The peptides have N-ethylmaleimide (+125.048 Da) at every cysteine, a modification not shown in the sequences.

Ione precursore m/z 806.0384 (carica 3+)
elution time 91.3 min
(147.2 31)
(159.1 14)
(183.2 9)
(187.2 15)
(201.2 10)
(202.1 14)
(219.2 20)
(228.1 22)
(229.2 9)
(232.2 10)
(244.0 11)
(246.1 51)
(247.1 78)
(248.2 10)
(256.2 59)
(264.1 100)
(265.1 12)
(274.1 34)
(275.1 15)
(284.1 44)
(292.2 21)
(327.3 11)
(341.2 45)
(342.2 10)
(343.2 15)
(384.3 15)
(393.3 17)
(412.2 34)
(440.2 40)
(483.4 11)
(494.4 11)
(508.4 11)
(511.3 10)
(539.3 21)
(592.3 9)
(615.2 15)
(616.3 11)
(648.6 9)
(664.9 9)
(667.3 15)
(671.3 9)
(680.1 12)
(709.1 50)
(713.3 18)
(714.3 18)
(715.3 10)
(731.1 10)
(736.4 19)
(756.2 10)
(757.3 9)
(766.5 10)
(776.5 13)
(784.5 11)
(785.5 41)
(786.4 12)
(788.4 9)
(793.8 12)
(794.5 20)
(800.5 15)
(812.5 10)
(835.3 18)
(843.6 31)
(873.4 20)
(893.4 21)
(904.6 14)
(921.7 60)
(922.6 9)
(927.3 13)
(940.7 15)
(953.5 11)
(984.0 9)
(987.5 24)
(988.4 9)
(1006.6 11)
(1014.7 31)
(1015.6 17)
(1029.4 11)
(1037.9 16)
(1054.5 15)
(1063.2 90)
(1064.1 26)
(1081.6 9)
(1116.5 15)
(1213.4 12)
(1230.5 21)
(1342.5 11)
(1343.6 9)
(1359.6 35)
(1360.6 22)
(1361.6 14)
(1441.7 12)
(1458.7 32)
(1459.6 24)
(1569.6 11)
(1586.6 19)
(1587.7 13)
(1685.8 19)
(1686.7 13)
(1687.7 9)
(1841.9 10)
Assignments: 147.2 = y1; 159.1 = immonium W; 246.1 = y2; 264.1 = a2; 274.1 = b2-18; 292.2 = b2; 393.3 = y3; 494.4 = y7(2+); 508.4 = y4; 709.1 = y17(3+); 713.3 = b6-18; 714.3 = b6-17; 715.3 = b6-17 isotope; 736.4 = y5; 793.8 = y12(2+); 812.5 = b7-18; 843.6 = y13(2+); 873.4 = y6; 921.7 = y15(2+); 987.5 = y7; 988.4 = y7 isotope; 1014.7 = y16(2+); 1063.2 = y17(2+); 1116.5 = y8; 1230.5 = y9; 1342.5 = y10-17; 1343.6 = y10-17 isotope; 1359.6 = y10; 1360.6 = y10 isotope; 1441.7 = y11-17; 1458.7 = y11; 1459.6 = y11 isotope; 1586.6 = y12; 1587.7 = y12 isotope; 1685.8 = y13; 1686.7 = y13 isotope; 1841.9 = y15
Suggested sequence: QYPWGVVQVENENHCDFVK (confidence 99%)
Modifications: only the fixed ones; Molecular formula: C109H154N28O33S; Monoisotopic mass: 2415.0954 Da; Precursor error: -0.8 ppm; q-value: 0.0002; Precursor neutral mass: 2415.093 Da; Residues the ladder does not order: Q1-Y2, G5-V6

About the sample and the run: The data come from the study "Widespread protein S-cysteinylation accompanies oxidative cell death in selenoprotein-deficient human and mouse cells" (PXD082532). Species listed for the study: Homo sapiens and Mus musculus. Experimental condition: extract: in-gel tryptic digest. The proteins were cleaved with trypsin. MS/MS on Orbitrap Fusion Lumos, fragmentation by HCD. Fragment m/z values are accurate only to about 0.5.